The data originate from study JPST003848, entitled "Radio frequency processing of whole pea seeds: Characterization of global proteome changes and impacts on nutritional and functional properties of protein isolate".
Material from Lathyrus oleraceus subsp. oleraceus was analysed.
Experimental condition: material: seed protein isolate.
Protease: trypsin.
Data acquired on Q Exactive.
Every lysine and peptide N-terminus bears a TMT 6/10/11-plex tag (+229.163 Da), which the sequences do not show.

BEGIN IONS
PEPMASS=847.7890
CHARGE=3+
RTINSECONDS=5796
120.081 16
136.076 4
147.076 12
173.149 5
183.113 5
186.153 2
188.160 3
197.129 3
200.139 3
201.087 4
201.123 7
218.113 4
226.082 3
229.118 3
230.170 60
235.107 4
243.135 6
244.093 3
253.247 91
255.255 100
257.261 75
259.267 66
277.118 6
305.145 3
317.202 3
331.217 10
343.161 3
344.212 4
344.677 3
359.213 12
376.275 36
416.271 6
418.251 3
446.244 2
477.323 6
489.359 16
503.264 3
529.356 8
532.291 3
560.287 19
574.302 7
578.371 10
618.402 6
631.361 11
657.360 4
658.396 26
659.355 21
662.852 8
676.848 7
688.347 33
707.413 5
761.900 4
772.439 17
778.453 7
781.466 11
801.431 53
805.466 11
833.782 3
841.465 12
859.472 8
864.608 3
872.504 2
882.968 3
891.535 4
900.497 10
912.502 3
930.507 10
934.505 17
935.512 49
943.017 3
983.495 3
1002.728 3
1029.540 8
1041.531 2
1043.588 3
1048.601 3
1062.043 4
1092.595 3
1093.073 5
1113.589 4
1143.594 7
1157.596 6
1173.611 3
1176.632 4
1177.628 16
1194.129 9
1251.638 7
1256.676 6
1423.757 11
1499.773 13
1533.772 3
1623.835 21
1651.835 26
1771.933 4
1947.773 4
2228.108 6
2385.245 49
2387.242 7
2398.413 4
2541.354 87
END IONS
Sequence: NTENLVENLLDFEYELK
Probability: 99%
Precursor error: +1.4 ppm
Intensity explained: 29%
Bonds covered: 11 of 16
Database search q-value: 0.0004
Protein: mRNA-decapping enzyme-like protein (KIW84_031276, A0A9D5B045)
Fragment ions: 120.081 = F immonium, 136.076 = Y immonium, 230.170 = intact tag, 344.212 = b1, 376.275 = y1, 489.359 = y2, 574.302 = b3, 618.402 = y3, 688.347 = b4, 781.466 = y4, 801.431 = b5, 872.504 = a6, 900.497 = b6, 1029.540 = b7, 1256.676 = b9, 1623.835 = y11-H2O, 2541.354 = precursor